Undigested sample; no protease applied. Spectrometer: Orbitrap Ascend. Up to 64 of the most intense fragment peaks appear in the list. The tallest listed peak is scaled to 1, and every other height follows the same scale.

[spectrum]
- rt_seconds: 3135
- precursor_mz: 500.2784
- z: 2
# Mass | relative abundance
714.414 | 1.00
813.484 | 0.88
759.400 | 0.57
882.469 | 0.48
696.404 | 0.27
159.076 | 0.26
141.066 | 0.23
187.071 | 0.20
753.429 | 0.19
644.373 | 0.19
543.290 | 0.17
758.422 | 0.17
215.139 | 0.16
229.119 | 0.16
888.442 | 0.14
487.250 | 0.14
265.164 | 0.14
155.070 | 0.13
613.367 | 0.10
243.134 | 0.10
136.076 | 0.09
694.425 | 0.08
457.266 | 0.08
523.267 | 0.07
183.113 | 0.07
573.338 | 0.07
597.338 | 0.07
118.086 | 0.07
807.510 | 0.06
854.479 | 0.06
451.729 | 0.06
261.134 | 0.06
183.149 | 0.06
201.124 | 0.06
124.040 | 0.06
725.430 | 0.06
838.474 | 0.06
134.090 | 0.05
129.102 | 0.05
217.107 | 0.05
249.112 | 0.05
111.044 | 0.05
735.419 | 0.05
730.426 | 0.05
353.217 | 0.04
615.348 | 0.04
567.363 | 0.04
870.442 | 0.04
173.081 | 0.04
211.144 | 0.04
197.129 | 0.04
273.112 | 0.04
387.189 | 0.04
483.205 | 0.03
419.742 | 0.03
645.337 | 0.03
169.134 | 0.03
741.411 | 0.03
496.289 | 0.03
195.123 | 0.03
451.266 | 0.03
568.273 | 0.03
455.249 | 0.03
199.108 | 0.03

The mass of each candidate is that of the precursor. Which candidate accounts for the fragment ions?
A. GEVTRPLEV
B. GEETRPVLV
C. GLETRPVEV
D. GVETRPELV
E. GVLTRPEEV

GEVTRPLEV, option A.

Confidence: 99%
Interpreted peaks: 118.09 (y(1)); 159.08 (a(2)); 183.11 (internal-VT-H2O); 183.15 (internal-PL-CO); 187.07 (b(2)); 201.12 (internal-VT); 211.14 (internal-PL); 215.14 (internal-LE-CO); 229.12 (y(2)-H2O); 243.13 (internal-LE); 387.19 (b(4)); 457.27 (y(4)); 496.29 (internal-RPLE); 543.29 (b(5)); 613.37 (y(5)); 696.40 (y(6)-H2O); 714.41 (y(6)); 725.43 (a(7)); 735.42 (b(7)-H2O); 753.43 (b(7)); 813.48 (y(7)); 854.48 (a(8)); 882.47 (b(8))